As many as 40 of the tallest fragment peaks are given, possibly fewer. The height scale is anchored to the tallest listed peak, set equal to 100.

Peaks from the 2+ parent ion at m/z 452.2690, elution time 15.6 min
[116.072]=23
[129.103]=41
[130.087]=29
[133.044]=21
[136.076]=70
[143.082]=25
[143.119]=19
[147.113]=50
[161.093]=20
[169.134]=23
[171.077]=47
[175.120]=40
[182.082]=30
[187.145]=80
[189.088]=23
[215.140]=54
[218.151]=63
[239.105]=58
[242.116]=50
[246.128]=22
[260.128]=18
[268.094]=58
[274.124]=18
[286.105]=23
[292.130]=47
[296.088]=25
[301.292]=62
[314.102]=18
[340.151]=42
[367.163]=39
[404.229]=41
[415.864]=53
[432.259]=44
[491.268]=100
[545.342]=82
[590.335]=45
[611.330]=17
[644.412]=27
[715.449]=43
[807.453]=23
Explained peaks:
ion	m/z
y1	175.120
y4	432.259
y5	545.342
y6	644.412
y7	715.449
b2	189.088
b3	260.128
b2-H2O	171.077
b3-H2O	242.116
a2	161.093
Candidate peptides:
* STAVIVSAR [0.99]
Calculated mass: 902.5185 Da
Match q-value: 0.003
Protein: Plasminogen activator inhibitor 1 (SERPINE1, P05121)
Neutral mass: 902.523 Da

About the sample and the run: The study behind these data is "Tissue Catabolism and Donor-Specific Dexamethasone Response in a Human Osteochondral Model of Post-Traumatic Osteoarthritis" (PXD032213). The sample under study is from Homo sapiens. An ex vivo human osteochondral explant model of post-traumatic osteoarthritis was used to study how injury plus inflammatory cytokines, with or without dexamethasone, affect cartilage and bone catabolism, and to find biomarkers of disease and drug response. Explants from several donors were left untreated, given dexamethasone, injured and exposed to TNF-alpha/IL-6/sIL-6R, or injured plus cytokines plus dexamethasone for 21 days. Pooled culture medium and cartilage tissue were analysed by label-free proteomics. Experimental condition: material: explant culture medium; clinical group: normal (Collins grade 0-1); treatment: no treatment; time: pooled medium days 3-21; medium: low-glucose phenol red-free DMEM. The peptides result from digestion with trypsin. The peptide ions were fragmented by HCD; the mass spectrometer was Q Exactive HF-X.